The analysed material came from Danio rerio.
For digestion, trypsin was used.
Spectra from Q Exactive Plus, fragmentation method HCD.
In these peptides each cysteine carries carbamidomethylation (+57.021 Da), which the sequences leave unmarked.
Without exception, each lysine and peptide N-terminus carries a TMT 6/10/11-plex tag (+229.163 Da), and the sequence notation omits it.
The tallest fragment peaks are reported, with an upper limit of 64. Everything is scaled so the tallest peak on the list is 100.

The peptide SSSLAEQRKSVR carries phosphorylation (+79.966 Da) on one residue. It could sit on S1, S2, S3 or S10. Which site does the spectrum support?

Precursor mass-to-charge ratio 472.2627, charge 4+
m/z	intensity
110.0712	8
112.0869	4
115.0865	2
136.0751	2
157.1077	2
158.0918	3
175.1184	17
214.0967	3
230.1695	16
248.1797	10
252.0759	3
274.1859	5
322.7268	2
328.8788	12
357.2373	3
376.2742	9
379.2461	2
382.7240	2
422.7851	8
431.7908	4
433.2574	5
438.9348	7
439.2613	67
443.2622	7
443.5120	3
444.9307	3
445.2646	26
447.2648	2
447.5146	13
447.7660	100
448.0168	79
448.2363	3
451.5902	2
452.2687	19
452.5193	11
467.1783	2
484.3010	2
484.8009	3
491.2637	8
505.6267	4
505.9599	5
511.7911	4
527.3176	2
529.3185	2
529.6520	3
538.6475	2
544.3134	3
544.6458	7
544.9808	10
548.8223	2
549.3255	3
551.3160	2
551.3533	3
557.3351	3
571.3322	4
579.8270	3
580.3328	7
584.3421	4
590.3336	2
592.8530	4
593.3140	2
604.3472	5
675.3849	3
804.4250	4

Checked against b(3) at 491.2637, b(4) at 604.3472 and b(6) at 804.4250: S10 fits, no fit for S3. Compatible with b(3) at 491.2637, b(4) at 604.3472 and b(6) at 804.4250: S10. Not compatible: S2. A modification at S10 accounts for b(3) at 491.2637, b(4) at 604.3472 and b(6) at 804.4250, whereas one at S1 does not. It sits on S10: SSSLAEQRKS[+79.9663]VR.

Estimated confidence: confident
Peak assignments:
* 175.1184 = y(1)
* 274.1859 = y(2)
* 491.2637 = b(3)
* 604.3472 = b(4)
* 675.3849 = b(5)
* 804.4250 = b(6)
* 157.1077 = y(1)-H2O
* 158.0918 = y(1)-NH3
* 557.3351 = y(7)-H3PO4(2+)
* 592.8530 = y(8)-H3PO4(2+)
* 447.7660 = precursor-H3PO4(4+)
* 112.0869 = immonium R-NH3
* 230.1695 = tag ion
* 448.0168 = precursor-H3PO4(4+) M+1